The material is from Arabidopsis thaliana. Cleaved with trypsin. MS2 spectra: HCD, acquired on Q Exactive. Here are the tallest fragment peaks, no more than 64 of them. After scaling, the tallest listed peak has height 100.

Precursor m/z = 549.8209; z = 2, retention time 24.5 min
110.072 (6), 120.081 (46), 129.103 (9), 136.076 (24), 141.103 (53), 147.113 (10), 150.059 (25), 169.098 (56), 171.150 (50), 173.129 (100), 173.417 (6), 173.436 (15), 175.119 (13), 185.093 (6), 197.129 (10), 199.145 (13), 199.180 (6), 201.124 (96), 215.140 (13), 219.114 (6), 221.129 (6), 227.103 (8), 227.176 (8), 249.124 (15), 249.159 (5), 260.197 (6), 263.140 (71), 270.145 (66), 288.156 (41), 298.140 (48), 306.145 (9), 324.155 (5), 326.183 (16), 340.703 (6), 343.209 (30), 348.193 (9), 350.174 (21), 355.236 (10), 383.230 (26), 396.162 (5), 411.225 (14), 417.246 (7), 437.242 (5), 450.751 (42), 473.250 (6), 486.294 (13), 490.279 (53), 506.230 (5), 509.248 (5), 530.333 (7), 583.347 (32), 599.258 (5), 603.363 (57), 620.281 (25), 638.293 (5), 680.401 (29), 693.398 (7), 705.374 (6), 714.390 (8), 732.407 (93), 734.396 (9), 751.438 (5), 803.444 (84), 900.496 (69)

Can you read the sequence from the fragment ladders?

The precursor has m/z 549.8209 and charge 2+, which gives a neutral mass of 1097.627 Da.

y series, reading in from the C-terminus, initial value water plus a proton (19.018):
y1 175.119: +156.101 = R
y3 343.209: +168.090 = a gap consistent with A + P
y4 490.279: +147.070 = F
y5 603.363: +113.084 = L/I
y6 732.407: +129.044 = E
y7 803.444: +71.037 = A
y8 900.496: +97.052 = P
From the last y ion to the whole peptide (MH+): 198.14 = a gap consistent with V + V

From these steps alone: [198.14 Da]PAELF[168.090 Da]R. Mass does not tell L from I, so L stands for either.

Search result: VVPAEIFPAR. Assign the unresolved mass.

Gap 198.14 -> VV (198.137)
Gap 168.090 -> PA (168.090)
Peptide mass: 1097.623 Da (calculated).

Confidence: 0.99
Identified fragments:
175.12: y1
343.21: y3
490.28: y4
603.36: y5
732.41: y6
803.44: y7
900.50: y8
450.75: y8++
199.15: b2
326.18: y3-NH3
473.25: y4-NH3
714.39: y6-H2O
171.15: a2
298.14: int PAE
411.23: int PAEI
120.08: Imm-F